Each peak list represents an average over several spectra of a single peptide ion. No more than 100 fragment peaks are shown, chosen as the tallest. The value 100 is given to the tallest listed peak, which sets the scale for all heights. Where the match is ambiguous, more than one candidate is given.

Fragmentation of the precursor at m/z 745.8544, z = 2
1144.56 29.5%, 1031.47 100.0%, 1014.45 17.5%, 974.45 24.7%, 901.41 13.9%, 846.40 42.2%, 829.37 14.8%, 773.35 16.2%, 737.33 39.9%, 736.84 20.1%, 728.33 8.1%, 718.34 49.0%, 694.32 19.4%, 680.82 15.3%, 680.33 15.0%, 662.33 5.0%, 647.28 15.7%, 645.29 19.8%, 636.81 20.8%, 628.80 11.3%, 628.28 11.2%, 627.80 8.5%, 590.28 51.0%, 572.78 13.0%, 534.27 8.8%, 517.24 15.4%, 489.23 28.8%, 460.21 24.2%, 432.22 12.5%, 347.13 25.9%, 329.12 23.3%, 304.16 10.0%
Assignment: MSQLGQQQTGQER
Match confidence: 99%
Theoretical neutral mass: 1489.6943 Da
Bond coverage: 11 of 12
Residues whose order the peaks leave open: E12-R13
What each peak is:
  304.16 y2
  329.12 b3-18
  347.13 b3
  432.22 y3
  460.21 b4
  489.23 y4
  517.24 b5
  572.78 y10^2
  590.28 y5
  627.80 y11-18^2
  636.81 y11^2
  645.29 b6
  680.33 y12^2
  680.82 y12^2 M+1
  718.34 y6
  736.84 parent-18^2
  737.33 parent-17^2
  773.35 b7
  829.37 y7-17
  846.40 y7
  901.41 b8
  974.45 y8
  1014.45 y9-17
  1031.47 y9
  1144.56 y10

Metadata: Sample species: Zea mays. Frag. method: CID.